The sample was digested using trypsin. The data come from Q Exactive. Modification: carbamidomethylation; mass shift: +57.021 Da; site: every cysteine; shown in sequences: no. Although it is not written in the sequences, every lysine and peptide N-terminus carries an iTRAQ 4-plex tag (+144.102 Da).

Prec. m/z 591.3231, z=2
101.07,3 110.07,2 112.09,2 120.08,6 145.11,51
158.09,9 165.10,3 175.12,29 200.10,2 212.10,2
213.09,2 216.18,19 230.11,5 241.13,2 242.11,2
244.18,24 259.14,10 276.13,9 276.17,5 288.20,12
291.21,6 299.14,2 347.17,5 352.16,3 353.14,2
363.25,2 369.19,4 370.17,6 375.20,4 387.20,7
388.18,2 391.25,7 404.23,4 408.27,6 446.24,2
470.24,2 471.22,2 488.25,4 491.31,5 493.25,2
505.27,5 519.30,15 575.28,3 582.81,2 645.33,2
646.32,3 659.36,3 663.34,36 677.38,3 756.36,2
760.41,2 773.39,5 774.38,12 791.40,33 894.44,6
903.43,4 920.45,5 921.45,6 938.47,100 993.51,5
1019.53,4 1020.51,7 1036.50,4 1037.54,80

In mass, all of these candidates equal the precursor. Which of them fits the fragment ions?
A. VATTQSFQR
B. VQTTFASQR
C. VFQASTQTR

VFQASTQTR, option C. For the b and y ions, the match counts are 3 for A, 3 for B and 11 for C.

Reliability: very strong, 99%
What each peak is:
175.12,y1
276.17,y2
404.23,y3
505.27,y4
663.34,y6
791.40,y7
938.47,y8
244.18,b1
391.25,b2
519.30,b3
677.38,b5
158.09,y1-NH3
259.14,y2-NH3
387.20,y3-NH3
488.25,y4-NH3
575.28,y5-NH3
645.33,y6-H2O
646.32,y6-NH3
773.39,y7-H2O
774.38,y7-NH3
920.45,y8-H2O
921.45,y8-NH3
659.36,b5-H2O
760.41,b6-H2O
216.18,a1
363.25,a2
491.31,a3
582.81,precursor-NH3^2
200.10,int. QA
212.10,int. TQ-H2O
230.11,int. TQ
276.13,int. FQ
347.17,int. FQA
388.18,int. QAST
101.07,immonium Q
112.09,immonium R-NH3
120.08,immonium F
145.11,tag ion